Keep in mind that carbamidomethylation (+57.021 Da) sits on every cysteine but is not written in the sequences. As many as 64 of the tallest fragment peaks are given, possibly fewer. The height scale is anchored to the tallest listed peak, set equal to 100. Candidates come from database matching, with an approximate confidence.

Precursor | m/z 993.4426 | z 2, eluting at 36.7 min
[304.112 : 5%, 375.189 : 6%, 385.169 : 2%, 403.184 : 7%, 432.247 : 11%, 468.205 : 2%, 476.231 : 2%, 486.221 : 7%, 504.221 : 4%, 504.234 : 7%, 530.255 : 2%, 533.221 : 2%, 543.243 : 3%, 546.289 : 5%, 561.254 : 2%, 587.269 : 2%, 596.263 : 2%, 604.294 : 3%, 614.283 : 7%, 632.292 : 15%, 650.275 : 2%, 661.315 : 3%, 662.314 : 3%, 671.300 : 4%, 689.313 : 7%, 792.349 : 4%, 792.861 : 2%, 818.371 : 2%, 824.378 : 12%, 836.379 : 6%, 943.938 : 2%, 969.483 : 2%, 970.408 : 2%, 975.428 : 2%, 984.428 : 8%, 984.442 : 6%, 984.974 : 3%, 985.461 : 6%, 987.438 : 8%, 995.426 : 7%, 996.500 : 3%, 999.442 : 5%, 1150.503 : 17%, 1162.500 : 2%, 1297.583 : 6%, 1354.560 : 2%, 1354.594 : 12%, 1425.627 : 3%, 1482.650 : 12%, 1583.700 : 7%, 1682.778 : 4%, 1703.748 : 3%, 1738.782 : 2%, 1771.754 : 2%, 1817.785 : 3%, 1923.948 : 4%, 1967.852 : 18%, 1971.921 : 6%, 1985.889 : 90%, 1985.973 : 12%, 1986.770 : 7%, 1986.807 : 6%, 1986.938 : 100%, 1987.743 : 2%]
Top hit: TSDVTGAGFYYYDNPTSK
Confidence in the match: 0.99
Mods: none | Error: +0.8 ppm | Matched intensity: 56% | Backbone bonds with an ion: 12 of 17 | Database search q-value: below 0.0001 | Neutral mass: 1984.871 Da | Stretches of unproven order: T1-D3, P15-K18
Peak labels:
p: 1985.889
y_9: 1150.503
b_7: 632.292
y_7: 824.378
y_11: 1354.594
y_13: 1482.650
y_4: 432.247
y_8: 987.438
b_4: 403.184
b_5-H2O: 486.221
b_7-H2O: 614.283
b_8: 689.313
b_5: 504.234
y_14: 1583.700
a_4: 375.189
p-H2O^2: 984.442
y_10: 1297.583
b_9: 836.379
b_3: 304.112
y_5: 546.289
b_10: 999.442
b_8-H2O: 671.300
y_14^2: 792.349
y_15: 1682.778
a_7: 604.294
b_6-H2O: 543.243
y_6: 661.315
y_12: 1425.627
b_6: 561.254
b_4-H2O: 385.169
y_8-NH3: 970.408
b_11: 1162.500
b_9-H2O: 818.371

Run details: The sample under study is from Chryseobacterium nematophagum. Proteolysis was carried out with trypsin. Recorded on timsTOF HT.